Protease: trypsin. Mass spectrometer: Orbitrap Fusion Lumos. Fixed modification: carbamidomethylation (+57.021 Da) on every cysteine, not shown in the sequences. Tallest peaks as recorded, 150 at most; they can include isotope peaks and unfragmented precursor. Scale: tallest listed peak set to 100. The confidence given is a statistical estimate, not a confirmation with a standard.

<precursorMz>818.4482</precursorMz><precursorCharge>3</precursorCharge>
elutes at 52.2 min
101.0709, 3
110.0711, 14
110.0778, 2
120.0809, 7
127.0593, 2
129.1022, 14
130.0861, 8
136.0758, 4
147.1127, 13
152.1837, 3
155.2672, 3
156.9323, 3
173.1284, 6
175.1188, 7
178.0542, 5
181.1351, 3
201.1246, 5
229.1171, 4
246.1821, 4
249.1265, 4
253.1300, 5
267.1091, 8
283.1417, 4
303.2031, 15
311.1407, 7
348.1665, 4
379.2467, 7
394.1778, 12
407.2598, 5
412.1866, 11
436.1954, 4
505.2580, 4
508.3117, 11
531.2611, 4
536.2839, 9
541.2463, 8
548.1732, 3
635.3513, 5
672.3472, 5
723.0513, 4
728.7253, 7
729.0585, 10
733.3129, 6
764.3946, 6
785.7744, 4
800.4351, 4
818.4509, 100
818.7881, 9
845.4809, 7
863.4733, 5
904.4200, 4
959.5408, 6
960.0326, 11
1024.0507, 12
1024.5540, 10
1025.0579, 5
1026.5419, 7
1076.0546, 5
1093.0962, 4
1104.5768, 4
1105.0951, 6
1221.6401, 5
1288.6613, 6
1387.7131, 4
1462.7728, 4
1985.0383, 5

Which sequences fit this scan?
VGLHEVEVKAAVYRHFISDGVK (0.99)

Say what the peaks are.
110.0711: immonium H
120.0809: immonium F
129.1022: a2
130.0861: y1-NH3
136.0758: immonium Y
147.1127: y1
173.1284: IS-CO internal
201.1246: IS internal
229.1171: EV internal
246.1821: y2
253.1300: y5++
267.1091: HE internal
303.2031: y3
505.2580: y5
536.2839: b5
635.3513: b6
728.7253: y19+++
729.0585: y19+++ isotope
764.3946: b7
818.4509: precursor+++
818.7881: precursor+++ isotope
845.4809: y15++
863.4733: b8
959.5408: y17++
1024.0507: y18++
1024.5540: y18++ isotope
1025.0579: y18++ 2nd isotope
1076.0546: b19++
1104.5768: b20++
1221.6401: y10
1462.7728: y13